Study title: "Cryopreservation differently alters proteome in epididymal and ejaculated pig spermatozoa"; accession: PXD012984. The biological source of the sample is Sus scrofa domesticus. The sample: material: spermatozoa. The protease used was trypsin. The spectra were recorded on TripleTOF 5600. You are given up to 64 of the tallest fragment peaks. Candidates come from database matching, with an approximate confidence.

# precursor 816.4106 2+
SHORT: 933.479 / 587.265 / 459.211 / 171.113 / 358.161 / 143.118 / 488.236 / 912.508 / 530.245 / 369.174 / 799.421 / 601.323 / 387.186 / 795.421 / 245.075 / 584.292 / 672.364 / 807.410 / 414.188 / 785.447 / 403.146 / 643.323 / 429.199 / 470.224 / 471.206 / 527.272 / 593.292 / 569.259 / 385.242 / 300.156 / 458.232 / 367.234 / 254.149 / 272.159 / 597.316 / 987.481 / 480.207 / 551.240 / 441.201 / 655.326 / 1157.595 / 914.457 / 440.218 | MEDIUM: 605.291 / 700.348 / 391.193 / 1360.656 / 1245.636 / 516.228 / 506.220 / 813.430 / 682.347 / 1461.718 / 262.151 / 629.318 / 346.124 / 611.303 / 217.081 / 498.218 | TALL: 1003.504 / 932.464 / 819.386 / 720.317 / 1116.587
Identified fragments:
| m/z | ion |
|---|---|
| 262.151 | y2 +SR |
| 391.193 | y3 +E |
| 506.220 | y4 +D |
| 605.291 | y5 +V |
| 720.317 | y6 +D |
| 819.386 | y7 +V |
| 932.464 | y8 +L |
| 1003.504 | y9 +A |
| 1116.587 | y10 +L |
| 1245.636 | y11 +E |
| 1360.656 | y12 +D |
| 1461.718 | y13 +T |
| 171.113 | b2 +GL |
| 272.159 | b3 +T |
| 387.186 | b4 +D |
| 516.228 | b5 +E |
| 629.318 | b6 +L |
| 700.348 | b7 +A |
| 813.430 | b8 +L |
| 912.508 | b9 +V |
| 914.457 | y8-H2O |
| 458.232 | y8-NH3²⁺ |
| 254.149 | b3-H2O |
| 369.174 | b4-H2O |
| 498.218 | b5-H2O |
| 611.303 | b6-H2O |
| 682.347 | b7-H2O |
| 795.421 | b8-H2O |
| 143.118 | a2 |
| 488.236 | a5 |
| 807.410 | prec-H2O²⁺ |
| 217.081 | int(TD) |
| 245.075 | int(DE) |
| 346.124 | int(TDE) |
| 358.161 | int(DEL) |
| 429.199 | int(DELA) |
| 459.211 | int(LTDE) |
Plausible peptides: {"GLTDELALVDVDESR": "99%"}
Modified residues: none; Molecular formula: C68H114N18O28; Error: +1.0 ppm; Intensity explained: 88%; Bond coverage: 12 of 14; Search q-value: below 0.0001